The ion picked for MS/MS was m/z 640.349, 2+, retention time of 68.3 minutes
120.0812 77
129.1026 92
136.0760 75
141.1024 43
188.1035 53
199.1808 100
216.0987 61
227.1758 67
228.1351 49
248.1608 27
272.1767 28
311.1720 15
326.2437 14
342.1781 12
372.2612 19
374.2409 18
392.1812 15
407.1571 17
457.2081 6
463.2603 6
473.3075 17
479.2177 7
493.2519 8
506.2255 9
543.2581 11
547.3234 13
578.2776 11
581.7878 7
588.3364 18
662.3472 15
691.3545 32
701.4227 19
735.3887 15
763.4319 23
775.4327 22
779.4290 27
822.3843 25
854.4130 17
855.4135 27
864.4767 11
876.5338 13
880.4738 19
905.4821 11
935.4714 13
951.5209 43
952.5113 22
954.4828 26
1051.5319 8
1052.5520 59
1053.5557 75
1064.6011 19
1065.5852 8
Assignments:
| m/z | ion |
|---|---|
| 374.2409 | y_3 +LNK |
| 473.3075 | y_4 +V |
| 588.3364 | y_5 +D |
| 701.4227 | y_6 +L |
| 864.4767 | y_7 +Y |
| 951.5209 | y_8 +S |
| 1064.6011 | y_9 +L |
| 216.0987 | b_2 +NT |
| 129.1026 | y_1-H2O |
| 311.1720 | b_3-H2O |
| 188.1035 | a_2 |
| 392.1812 | int YLD |
| 479.2177 | int SYLD |
| 136.0760 | imm(Y) |
Candidate sequences:
#1 NTLSYLDVLNK, 99%
Mods: none
Formula: C57H94N14O19
Matched intensity: 32%
Backbone bonds with an ion: 7 of 10

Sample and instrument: Species: Plasmodium falciparum 3D7. Conditions of this sample: strain: 3D7. The peptides result from digestion with trypsin. The instrument in this experiment was Q Exactive HF-X; ions were fragmented by HCD.